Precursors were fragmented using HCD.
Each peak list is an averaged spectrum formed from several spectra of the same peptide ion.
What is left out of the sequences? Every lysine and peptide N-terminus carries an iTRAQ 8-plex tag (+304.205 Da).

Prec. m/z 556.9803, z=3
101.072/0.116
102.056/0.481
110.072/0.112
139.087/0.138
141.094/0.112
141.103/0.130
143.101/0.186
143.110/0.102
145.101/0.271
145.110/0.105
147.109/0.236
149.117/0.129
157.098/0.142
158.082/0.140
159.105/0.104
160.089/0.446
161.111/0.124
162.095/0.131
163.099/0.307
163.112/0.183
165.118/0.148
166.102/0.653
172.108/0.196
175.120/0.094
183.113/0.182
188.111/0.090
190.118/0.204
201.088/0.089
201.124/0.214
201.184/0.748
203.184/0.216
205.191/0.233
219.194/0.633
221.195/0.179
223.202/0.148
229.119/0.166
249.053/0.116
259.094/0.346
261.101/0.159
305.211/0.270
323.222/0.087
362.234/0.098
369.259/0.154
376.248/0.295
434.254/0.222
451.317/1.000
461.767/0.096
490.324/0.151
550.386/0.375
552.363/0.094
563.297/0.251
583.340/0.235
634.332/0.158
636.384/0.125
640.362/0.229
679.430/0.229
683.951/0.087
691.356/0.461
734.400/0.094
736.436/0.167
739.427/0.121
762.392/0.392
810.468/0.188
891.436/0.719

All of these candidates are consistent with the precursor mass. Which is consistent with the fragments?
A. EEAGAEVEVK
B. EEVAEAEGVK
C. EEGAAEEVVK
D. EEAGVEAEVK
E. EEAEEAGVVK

A fits best. Matched ions (b and y): 9 for A, 5 for B, 7 for C, 7 for D and 5 for E.

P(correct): 99%
Labelled peaks: {"102.056": "Imm-E", "305.211": "intact tag", "434.254": "b1", "451.317": "y1", "550.386": "y2", "563.297": "b2", "634.332": "b3", "679.430": "y3", "691.356": "b4", "734.400": "a5", "762.392": "b5", "891.436": "b6"}